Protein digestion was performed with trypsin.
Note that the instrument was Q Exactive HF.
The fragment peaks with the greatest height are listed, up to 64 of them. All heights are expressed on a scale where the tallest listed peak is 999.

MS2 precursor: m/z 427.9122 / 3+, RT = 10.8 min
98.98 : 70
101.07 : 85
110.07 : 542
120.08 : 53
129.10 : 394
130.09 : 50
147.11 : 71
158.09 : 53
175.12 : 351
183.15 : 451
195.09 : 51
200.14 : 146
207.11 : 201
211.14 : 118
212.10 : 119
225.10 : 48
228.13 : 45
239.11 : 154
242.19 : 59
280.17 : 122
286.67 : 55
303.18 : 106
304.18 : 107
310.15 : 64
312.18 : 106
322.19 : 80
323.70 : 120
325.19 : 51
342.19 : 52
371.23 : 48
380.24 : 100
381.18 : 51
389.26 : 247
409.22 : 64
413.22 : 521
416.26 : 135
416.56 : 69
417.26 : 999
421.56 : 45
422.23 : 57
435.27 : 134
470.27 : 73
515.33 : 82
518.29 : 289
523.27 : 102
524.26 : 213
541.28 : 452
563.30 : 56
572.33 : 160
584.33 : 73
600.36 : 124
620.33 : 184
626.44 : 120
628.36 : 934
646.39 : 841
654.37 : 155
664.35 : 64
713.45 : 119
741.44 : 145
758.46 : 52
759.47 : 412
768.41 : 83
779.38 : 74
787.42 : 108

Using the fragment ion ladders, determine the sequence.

Neutral precursor mass: 1280.715 Da, from m/z 427.9122 at charge 3+.

y series, reading in from the C-terminus, initial value water plus a proton (19.018):
y1 175.12: +156.10 = R
y2 312.18: +137.06 = H
y3 413.22: +101.04 = T
y4 541.28: +128.06 = Q
y5 654.37: +113.09 = L/I
y6 768.41: +114.04 = N
Final y -> MH+: 513.31 = a gap of unknown composition

b fragments, read from the N-terminus, starting with one proton (1.007):
b2 304.18: +303.17 = a gap (could be F + R, in either order)
b3 417.26: +113.08 = L/I
b5 628.36: +211.10 = a gap (could be N + P, in either order)
b6 741.44: +113.08 = L/I

Between the cleavages of b 417.26 and y 768.41, by the precursor mass: 97.06 = P

From these steps alone: [303.17]LPNLQTHR. Any L could be I.

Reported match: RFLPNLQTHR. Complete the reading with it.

303.17: RF, 303.170 by calculation
Peptide mass: 1280.710 Da (calculated).

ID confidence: 99%
What each peak is: b3 (417.26) | b5 (628.36) | immonium H (110.07) | y3 (413.22) | y4 (541.28) | LP-CO internal (183.15) | y1 (175.12) | a3 (389.26) | y4-NH3 (524.26) | y3++ (207.11) | y5 (654.37) | TH internal (239.11) | NL-CO internal (200.14) | b6 (741.44) | a5 (600.36) | PN internal (212.10) | a6 (713.45) | LP internal (211.14) | b2 (304.18) | y2 (312.18) | y4-H2O (523.27) | immonium Q (101.07) | y6 (768.41) | precursor-NH3+++ (422.23) | immonium F (120.08) | y1-NH3 (158.09) | LPN internal (325.19) | b6++ (371.23) | NL internal (228.13)